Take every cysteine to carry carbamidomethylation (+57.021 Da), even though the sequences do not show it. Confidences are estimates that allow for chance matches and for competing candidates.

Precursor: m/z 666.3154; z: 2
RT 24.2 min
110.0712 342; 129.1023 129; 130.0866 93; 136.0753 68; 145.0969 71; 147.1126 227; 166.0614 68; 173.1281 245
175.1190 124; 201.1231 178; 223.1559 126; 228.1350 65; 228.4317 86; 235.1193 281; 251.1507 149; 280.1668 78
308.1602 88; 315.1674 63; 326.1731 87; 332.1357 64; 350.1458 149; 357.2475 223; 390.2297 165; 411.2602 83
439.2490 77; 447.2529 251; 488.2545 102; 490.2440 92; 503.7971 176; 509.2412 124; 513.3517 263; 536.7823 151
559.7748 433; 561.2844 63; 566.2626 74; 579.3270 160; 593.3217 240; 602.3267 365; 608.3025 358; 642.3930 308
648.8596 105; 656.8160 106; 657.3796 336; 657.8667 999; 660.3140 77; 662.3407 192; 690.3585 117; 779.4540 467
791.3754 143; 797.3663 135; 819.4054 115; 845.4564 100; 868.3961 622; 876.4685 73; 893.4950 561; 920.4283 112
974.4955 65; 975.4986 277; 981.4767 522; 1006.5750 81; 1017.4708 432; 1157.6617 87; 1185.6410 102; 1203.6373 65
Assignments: y1 +R 175.1190; y4 +PSM 490.2440; y5 +A 561.2844; y6 +T 662.3407; y7 +E 791.3754; y8 +E 920.4283; y9 +P 1017.4708; y9++ 509.2412; y10++ +N 566.2626; b2 +SI 201.1231; b3 +N 315.1674; a2 173.1281
Candidates, best first:
- SINPEETAPSMR (confidence 90%)
Chemical formula: C54H90N16O21S
Theoretical neutral mass: 1330.6187 Da
Error: -1.9 ppm
Order taken from the database: S1-I2, P9-M11

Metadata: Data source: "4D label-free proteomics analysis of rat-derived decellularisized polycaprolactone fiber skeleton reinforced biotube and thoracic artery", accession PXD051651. The analysed material came from Rattus norvegicus. Decellularized scaffolds trypsin-digested; peptides separated on EASY-nLC 1000 nano-UHPLC, NSI ionization, analysed label-free (4D) on Orbitrap Exploris 480. Conditions of this sample: material: decellularized polycaprolactone fiber reinforced biotube. Proteolysis: trypsin. Fragmentation used: HCD.